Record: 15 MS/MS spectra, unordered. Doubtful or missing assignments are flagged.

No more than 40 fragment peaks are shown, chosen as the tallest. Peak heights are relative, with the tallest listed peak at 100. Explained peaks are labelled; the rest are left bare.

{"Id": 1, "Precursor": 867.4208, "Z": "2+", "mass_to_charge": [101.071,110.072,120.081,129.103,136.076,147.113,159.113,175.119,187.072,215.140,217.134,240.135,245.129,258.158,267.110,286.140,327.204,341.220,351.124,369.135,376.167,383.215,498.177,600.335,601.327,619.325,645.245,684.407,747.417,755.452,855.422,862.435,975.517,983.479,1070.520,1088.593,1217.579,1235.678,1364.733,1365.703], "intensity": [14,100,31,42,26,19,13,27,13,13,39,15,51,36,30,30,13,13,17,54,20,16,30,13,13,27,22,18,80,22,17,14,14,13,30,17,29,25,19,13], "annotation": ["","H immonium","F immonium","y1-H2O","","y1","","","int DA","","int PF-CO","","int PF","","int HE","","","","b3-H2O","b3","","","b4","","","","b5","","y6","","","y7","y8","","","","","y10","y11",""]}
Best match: C(+57.02)AHEFIIDARPFEK with an M+1 precursor
Est. probability: 0.99
Next best: none found
Formula: C78H117N21O22S | Share of listed intensity explained: 57% | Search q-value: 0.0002 | Source protein: Glycine cleavage system P protein (NCU02475, Q7SG89)

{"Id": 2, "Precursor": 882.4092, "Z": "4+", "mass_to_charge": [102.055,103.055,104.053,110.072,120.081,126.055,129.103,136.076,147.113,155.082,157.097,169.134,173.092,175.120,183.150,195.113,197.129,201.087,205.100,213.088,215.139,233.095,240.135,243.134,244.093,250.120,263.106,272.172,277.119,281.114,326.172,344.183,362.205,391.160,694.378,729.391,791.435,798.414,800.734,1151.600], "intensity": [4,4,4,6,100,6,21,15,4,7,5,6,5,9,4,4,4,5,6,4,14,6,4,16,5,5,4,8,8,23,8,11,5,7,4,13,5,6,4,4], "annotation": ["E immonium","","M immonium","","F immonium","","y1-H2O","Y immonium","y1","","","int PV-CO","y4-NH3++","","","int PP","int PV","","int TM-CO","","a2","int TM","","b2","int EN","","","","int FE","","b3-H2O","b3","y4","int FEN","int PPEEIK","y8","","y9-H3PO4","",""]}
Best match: LETMFENYPPPEEIKS(+79.97)PVATFKS(+79.97)PQAAAGSK with an M+2 precursor
Est. probability: 0.45
Next best: LETMFENYPPPEEIKSPVAT(+79.97)FKS(+79.97)PQAAAGSK with an M+2 precursor, 0.05

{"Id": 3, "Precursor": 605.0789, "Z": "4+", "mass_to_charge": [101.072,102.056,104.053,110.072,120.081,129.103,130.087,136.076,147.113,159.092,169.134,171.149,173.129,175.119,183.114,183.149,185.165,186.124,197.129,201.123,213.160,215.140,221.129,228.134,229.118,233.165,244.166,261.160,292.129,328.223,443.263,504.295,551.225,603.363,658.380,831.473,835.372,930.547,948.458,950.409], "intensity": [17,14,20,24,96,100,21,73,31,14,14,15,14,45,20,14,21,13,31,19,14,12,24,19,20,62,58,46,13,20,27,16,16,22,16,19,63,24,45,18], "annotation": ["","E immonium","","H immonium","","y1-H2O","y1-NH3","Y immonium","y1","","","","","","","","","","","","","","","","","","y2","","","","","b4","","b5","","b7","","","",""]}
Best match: RYAIVIDHGKVTYAELDEVPK with an M+1 precursor
Est. probability: 0.90
Next best: none found
Formula: C110H174N28O33 | Share of listed intensity explained: 32% | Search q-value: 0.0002 | Source protein: Thioredoxin peroxidase (NCU03151, Q7SDU1)

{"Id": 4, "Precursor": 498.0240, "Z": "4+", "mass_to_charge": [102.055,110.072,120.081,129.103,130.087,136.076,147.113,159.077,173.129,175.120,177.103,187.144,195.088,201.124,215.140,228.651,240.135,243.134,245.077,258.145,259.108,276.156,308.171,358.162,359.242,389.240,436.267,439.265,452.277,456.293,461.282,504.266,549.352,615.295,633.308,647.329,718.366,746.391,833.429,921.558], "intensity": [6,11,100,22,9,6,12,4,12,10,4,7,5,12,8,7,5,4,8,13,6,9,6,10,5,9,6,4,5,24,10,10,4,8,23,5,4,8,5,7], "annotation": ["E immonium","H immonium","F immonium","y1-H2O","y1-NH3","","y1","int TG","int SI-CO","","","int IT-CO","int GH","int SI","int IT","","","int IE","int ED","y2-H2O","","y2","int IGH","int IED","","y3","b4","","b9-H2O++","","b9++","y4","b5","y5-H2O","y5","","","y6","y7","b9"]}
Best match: KIGHITLTGFSSIEDLEK with an M+1 precursor
Est. probability: 0.99
Next best: none found
Formula: C89H146N22O29 | Share of listed intensity explained: 82% | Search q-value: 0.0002 | Source protein: Phosphoribosylaminoimidazole carboxylase (NCU03194, Q7SGX5)

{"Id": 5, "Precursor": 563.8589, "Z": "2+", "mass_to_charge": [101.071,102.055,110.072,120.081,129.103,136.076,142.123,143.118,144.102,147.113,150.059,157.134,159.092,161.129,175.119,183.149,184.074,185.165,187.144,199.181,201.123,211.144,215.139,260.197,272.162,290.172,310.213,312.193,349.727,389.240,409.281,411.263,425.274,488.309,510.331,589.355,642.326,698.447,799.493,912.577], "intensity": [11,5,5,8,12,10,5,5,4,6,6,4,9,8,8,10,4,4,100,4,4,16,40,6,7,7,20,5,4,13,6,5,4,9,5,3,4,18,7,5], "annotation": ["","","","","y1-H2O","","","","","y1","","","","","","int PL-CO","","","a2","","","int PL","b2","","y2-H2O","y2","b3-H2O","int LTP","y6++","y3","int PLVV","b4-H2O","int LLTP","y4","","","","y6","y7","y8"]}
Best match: TLLTPLVVE(+14.02)K
Est. probability: 0.80
Next best: TLLTPLVVEK(+14.02), 0.05
Source protein: Ribosomal protein L14 (NCU00634, Q7SI18)

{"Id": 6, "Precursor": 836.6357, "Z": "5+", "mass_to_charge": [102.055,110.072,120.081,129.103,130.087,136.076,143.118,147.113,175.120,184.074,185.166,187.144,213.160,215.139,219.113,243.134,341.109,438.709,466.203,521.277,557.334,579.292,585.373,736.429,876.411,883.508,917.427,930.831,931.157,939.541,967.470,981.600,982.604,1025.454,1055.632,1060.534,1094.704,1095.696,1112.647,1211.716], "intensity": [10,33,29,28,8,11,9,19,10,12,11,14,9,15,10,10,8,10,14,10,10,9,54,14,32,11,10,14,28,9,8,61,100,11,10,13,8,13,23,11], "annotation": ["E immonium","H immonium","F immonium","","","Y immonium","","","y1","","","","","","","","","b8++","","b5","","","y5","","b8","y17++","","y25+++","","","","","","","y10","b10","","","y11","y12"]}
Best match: TGKFSPEEIAVIDPAQYHHYQPGWTLVGGGLKDPLSLR with an M+2 precursor
Est. probability: 0.80
Next best: TGKFSPEEIAVIDPAQYHHYQ(+0.98)PGWTLVGGGLKDPLSLR with an M+1 precursor, 0.05; TGKFSPEEIAVIDPAQ(+0.98)YHHYQPGWTLVGGGLKDPLSLR with an M+1 precursor, 0.05
Source protein: Uncharacterized protein (NCU07112, Q7S663)

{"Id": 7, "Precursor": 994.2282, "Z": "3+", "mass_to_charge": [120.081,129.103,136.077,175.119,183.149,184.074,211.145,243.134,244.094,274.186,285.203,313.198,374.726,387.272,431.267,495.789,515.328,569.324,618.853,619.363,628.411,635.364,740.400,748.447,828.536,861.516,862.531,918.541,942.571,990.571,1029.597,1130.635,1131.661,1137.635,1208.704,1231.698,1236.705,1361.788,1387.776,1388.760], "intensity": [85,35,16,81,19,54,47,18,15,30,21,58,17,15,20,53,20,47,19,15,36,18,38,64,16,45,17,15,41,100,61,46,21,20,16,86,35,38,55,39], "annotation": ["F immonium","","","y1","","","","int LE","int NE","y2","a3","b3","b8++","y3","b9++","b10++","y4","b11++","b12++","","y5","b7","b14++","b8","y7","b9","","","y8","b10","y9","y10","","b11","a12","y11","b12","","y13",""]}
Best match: RGVPPGAILEFVNELGVTTSNSIIQIVR with an M+1 precursor
Est. probability: 0.99
Next best: none found
Formula: C133H223N37O40 | Share of listed intensity explained: 79% | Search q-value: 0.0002 | Source protein: glutamine--tRNA ligase (NCU07926, Q7S9Z2)

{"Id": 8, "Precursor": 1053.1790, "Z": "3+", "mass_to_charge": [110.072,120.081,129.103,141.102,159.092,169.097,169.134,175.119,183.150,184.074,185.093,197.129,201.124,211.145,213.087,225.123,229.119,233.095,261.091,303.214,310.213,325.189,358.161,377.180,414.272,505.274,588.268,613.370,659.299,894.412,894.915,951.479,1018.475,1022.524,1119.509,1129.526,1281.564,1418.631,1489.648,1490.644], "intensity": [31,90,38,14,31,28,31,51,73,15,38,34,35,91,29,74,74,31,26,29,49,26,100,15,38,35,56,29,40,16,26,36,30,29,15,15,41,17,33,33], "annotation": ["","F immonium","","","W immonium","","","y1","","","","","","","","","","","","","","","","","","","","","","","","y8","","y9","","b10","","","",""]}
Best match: SREPEC(+57.02)VSLAWSADGQTLFAGYTDNIIR with an M+1 precursor
Est. probability: 0.35
Next best: none found

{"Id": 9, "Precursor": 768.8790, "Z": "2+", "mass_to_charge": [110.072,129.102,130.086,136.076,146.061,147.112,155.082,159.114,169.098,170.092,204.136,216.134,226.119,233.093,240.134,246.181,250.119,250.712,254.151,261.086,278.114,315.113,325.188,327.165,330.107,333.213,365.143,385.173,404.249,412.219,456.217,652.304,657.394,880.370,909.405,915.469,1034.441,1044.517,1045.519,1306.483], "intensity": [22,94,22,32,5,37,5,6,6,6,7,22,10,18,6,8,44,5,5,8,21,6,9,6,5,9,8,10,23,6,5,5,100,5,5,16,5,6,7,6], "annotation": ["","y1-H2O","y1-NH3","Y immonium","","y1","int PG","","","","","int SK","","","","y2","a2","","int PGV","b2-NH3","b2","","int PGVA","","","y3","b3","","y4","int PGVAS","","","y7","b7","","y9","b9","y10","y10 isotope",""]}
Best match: NYSKEE(+14.02)DPGVASVK
Est. probability: 0.60
Next best: NYSKEED(+14.02)PGVASVK, 0.25
Source protein: Transaldolase (NCU02136, Q7SE40)

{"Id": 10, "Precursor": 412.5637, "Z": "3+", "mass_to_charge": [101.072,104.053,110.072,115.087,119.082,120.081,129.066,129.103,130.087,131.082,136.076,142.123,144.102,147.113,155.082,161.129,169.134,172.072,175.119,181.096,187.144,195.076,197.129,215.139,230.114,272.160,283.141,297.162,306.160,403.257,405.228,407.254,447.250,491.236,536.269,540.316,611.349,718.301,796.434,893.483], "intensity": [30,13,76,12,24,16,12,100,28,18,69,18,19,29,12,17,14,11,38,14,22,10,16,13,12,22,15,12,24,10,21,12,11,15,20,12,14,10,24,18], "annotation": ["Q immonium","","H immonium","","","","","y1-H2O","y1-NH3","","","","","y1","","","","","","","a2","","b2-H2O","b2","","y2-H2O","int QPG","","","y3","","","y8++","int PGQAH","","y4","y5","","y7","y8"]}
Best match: LTQPGQAHLE(+14.02)K
Est. probability: 0.90
Next best: none found
Formula: C54H90N16O17 | Share of listed intensity explained: 52% | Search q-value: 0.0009 | Source protein: Nucleoside diphosphate kinase (ndk-1, Q9UUY8)

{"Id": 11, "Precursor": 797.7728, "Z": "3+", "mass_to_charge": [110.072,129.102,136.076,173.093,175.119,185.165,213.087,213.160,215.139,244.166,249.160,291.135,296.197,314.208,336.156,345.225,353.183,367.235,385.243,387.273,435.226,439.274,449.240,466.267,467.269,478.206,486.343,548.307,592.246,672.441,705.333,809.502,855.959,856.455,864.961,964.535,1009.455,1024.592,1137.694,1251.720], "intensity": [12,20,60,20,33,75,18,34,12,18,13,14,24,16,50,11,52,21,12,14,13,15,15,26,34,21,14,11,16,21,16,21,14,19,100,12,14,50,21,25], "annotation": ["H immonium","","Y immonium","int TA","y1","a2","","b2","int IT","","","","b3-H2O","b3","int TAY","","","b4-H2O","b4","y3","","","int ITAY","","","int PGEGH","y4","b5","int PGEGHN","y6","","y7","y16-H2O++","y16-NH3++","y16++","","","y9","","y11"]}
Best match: VITAYIPGEGHNISQHSVVLVR with an M+2 precursor
Est. probability: 0.99
Next best: none found
Formula: C107H173N31O31 | Share of listed intensity explained: 70% | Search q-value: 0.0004 | Source protein: Small ribosomal subunit protein uS12m (mrps12, Q7S9I4)

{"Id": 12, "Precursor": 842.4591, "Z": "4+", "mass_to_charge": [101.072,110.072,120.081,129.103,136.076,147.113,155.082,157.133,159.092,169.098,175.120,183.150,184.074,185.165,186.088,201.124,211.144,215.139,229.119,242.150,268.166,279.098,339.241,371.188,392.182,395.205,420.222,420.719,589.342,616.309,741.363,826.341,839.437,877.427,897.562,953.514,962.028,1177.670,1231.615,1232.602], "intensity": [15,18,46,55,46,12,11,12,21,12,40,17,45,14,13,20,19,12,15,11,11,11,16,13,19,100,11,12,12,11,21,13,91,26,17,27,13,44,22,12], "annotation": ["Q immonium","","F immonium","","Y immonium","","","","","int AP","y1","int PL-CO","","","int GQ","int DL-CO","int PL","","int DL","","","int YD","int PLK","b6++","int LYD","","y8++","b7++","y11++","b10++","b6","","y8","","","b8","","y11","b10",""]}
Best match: LRNDNQVLYDLVGQFLDLAPLKPPQAAEAR with an M+2 precursor
Est. probability: 0.50
Next best: LRNDNQVLYDLVGQ(+0.98)FLDLAPLKPPQAAEAR with an M+1 precursor, 0.05

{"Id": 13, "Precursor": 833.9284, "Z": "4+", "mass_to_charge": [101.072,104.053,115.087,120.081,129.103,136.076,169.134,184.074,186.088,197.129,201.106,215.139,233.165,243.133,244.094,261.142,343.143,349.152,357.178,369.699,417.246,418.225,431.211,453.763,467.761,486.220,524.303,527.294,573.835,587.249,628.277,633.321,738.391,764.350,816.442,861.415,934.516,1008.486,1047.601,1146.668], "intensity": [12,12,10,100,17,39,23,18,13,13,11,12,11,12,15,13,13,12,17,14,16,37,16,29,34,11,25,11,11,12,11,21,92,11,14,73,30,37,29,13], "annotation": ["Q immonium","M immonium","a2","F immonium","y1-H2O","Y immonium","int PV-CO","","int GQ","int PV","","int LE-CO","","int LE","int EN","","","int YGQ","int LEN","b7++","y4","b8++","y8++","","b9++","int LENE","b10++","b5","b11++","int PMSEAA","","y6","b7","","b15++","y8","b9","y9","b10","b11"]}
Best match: AAIRDPNPVIVLENELMYGQVFPMSEAAQK with an M+2 precursor
Est. probability: 0.85
Next best: none found
Formula: C148H236N38O45S2 | Share of listed intensity explained: 87% | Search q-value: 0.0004 | Source protein: Pyruvate dehydrogenase E1 component subunit beta (ace-3, Q1K937)

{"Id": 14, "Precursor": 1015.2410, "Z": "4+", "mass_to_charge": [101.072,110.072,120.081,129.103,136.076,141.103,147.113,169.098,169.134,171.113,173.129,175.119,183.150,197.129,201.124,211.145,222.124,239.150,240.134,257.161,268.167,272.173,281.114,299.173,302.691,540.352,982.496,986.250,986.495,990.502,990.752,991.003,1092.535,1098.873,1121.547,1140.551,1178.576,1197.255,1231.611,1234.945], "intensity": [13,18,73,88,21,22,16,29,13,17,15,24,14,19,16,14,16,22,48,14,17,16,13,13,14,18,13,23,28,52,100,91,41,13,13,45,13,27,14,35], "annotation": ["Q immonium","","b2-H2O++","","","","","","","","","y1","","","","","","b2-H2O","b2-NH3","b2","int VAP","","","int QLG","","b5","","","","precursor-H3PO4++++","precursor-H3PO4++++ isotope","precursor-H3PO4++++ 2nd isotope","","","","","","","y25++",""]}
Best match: KQLGLGS(+79.97)PGSESMSRPGSVAPVVNEQSRPPPAASGTSNSR with an M+1 precursor
Est. probability: 0.15
Next best: KQLGLGSPGSESMSRPGSVAPVVNEQSRPPPAASGTS(+79.97)NSR with an M+1 precursor, 0.10; KQLGLGSPGSESMSRPGSVAPVVNEQSRPPPAAS(+79.97)GTSNSR with an M+1 precursor, 0.10; KQLGLGSPGSESMSRPGSVAPVVNEQSRPPPAASGTSNS(+79.97)R with an M+1 precursor, 0.10

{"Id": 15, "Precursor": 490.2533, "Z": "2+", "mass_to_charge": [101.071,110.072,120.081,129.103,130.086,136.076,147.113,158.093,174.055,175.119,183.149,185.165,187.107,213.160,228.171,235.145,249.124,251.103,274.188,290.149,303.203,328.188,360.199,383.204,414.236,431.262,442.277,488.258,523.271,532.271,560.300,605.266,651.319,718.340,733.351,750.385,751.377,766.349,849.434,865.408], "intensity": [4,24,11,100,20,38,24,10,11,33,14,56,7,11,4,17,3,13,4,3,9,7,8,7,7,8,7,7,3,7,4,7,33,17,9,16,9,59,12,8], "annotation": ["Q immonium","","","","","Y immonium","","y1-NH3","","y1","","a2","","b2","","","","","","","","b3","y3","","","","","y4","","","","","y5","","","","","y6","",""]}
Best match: LVDYQQGR with an M+1 precursor
Est. probability: 0.99
Next best: none found
Formula: C42H67N13O14 | Share of listed intensity explained: 41% | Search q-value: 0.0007 | Source protein: Peptidase S59 domain-containing protein (NCU04784, Q7S6Q1)

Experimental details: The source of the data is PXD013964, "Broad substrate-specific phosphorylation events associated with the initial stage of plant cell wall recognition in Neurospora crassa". Source organism: Neurospora crassa. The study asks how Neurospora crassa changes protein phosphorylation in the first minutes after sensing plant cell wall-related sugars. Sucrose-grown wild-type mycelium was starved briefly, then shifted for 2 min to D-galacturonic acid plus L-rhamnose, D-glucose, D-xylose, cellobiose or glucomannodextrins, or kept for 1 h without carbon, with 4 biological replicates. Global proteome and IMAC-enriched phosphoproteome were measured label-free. Protein cleavage by trypsin. Data were collected on Q Exactive.